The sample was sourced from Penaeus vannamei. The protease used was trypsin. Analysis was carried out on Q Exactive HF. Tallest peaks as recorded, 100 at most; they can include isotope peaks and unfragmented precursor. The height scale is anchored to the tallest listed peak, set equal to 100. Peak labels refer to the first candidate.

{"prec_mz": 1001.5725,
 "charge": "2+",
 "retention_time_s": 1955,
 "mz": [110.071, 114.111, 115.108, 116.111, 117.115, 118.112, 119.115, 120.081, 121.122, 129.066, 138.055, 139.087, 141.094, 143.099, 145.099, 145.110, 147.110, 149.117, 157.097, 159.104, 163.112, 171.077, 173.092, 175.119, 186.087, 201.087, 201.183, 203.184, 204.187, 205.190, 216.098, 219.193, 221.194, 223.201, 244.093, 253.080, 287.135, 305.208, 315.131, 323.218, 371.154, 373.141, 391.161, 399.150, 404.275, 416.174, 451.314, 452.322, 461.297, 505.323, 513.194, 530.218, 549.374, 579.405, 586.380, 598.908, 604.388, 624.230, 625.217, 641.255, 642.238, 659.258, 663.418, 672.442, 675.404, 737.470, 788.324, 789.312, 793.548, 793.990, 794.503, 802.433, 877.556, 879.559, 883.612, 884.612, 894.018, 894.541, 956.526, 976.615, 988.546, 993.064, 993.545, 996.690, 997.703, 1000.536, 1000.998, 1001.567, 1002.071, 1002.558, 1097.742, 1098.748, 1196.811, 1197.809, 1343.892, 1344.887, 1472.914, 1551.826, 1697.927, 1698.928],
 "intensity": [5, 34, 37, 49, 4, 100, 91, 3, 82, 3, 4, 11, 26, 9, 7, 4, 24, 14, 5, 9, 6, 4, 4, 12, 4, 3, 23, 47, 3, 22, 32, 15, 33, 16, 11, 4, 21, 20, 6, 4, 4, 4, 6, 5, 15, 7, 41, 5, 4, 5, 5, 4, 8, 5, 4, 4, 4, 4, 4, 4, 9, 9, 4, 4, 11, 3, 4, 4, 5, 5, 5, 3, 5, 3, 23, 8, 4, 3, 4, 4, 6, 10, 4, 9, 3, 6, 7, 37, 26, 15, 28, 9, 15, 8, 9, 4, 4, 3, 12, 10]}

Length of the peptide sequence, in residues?
12 amino acid residues.

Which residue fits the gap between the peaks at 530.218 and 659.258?
The gap amounts to 129.040; the matching residue is glutamate (E) at residue mass 129.043.

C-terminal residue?
K (lysine).

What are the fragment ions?
  114.111 tag reporter
  115.108 tag reporter
  116.111 tag reporter
  117.115 tag reporter
  118.112 tag reporter
  119.115 tag reporter
  121.122 tag reporter
  216.098 b2+
  287.135 b3+
  391.161 NEF internal
  399.150 b4-NH3+
  416.174 b4+
  451.314 y1+
  452.322 y1+ M+1
  513.194 b5-NH3+
  530.218 b5+
  641.255 b6-H2O+
  642.238 b6-NH3+
  659.258 b6+
  672.442 y6++
  788.324 b7-H2O+
  789.312 b7-NH3+
  793.990 y8++
  883.612 y2+
  884.612 y2+ M+1
  894.018 y10++
  993.064 precursor-NH3++
  996.690 y3+
  1001.567 precursor++
  1002.071 precursor++ M+1
  1097.742 y4+
  1098.748 y4+ M+1
  1196.811 y5+
  1197.809 y5+ M+1
  1343.892 y6+
  1344.887 y6+ M+1
  1472.914 y7+
  1551.826 b11+

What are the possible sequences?
TNAENEFVTIK(itraq8)K(itraq8)
Confidence: 0.99

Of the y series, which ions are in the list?
y1, y2, y3, y4, y5, y6, y7, y8 and y10.